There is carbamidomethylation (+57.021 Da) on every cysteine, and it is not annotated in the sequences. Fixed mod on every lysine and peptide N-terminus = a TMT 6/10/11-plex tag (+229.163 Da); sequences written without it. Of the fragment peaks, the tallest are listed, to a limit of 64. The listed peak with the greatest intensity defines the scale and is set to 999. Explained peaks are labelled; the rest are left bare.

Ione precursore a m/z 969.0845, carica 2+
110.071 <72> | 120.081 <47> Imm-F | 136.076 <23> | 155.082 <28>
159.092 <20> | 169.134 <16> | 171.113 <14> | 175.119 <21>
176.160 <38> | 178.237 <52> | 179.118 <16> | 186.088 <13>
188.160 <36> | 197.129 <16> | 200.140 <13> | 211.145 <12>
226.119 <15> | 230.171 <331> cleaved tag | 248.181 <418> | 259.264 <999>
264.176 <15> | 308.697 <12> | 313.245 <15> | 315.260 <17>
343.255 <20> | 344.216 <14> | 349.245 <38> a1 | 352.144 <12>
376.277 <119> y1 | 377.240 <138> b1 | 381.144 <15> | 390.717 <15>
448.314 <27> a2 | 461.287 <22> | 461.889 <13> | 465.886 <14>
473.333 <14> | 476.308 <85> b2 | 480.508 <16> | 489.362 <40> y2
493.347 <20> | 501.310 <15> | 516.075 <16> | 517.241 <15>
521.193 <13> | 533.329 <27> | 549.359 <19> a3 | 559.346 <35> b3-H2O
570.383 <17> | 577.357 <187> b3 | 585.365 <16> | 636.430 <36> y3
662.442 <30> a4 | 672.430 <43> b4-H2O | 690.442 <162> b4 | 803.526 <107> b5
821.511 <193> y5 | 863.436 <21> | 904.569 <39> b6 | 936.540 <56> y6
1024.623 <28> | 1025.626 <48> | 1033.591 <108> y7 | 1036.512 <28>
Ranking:
#1 FVTLLTPDGQFLK - 90%
Calculated monoisotopic mass: 1936.1439 Da | Intensity explained: 44% | Backbone bonds with an ion: 11 of 12 | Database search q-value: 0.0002 | Protein match: Anti-sigma-I factor RsgI (rsgI, O31655) | Stretches of unproven order: G9-Q10

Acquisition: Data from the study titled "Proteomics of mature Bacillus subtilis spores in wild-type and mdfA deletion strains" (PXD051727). The analysed material came from Bacillus subtilis PY79. Experimental condition: strain: PY79; material: mature spores; extract: high pH reversed-phase peptide fraction; fraction: 8. Enzyme used for proteolysis: trypsin. These spectra were measured on Orbitrap Fusion.